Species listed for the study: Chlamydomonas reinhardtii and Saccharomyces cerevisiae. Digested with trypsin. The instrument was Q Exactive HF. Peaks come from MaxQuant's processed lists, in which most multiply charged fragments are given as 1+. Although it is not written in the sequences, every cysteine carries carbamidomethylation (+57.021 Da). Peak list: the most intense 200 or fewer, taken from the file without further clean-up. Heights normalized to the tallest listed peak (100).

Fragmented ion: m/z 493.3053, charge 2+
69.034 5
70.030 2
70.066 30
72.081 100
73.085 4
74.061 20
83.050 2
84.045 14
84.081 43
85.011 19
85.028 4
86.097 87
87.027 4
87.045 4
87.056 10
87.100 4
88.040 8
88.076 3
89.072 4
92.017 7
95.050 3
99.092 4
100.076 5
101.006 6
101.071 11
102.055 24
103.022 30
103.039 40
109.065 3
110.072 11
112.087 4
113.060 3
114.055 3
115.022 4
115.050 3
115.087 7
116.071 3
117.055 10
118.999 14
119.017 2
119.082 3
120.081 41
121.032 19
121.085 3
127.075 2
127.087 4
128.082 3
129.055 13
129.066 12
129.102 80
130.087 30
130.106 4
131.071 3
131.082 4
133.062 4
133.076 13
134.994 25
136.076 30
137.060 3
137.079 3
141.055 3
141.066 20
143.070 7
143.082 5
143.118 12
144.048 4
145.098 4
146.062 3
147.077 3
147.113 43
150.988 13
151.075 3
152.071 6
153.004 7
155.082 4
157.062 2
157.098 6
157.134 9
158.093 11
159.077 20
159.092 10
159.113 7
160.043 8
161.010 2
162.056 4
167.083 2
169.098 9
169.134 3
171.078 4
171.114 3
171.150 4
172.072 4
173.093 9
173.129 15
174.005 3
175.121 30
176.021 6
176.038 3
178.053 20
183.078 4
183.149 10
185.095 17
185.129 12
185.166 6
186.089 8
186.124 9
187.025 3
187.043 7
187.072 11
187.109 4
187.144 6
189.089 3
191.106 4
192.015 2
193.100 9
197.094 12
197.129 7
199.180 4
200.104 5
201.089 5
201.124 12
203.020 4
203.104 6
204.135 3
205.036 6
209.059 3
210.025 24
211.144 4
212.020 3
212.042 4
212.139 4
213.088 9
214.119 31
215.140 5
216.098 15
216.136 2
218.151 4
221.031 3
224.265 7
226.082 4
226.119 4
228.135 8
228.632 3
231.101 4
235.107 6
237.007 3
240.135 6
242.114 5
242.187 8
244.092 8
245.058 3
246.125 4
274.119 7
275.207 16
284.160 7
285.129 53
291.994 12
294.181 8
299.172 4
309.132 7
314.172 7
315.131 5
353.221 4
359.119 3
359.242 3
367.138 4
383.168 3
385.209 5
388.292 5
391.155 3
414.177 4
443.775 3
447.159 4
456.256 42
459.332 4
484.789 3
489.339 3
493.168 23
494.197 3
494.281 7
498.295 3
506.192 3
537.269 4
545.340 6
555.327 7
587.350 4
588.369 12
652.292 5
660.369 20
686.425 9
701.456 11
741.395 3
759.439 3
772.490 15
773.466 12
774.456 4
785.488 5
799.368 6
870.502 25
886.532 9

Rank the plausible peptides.
VNALEALKK (99%)

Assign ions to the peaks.
72.08 = immonium V | 73.09 = immonium V iso1 | 84.05 = immonium E-H2O | 84.08 = immonium K-NH3 | 86.10 = immonium L/I | 87.06 = immonium N | 102.06 = immonium E | 129.10 = y1-H2O | 130.09 = y1-NH3 | 130.11 = y1-H2O iso1 | 147.11 = y1 | 186.12 = a2 | 197.09 = b2-NH3 | 214.12 = b2 | 275.21 = y2 | 299.17 = NAL internal | 314.17 = ALE internal | 385.21 = ALEA internal | 388.29 = y3 | 443.78 = y8(2+) | 459.33 = y4 | 484.79 = precursor-NH3(2+) | 588.37 = y5 | 701.46 = y6 | 772.49 = y7 | 886.53 = y8

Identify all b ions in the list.
b2.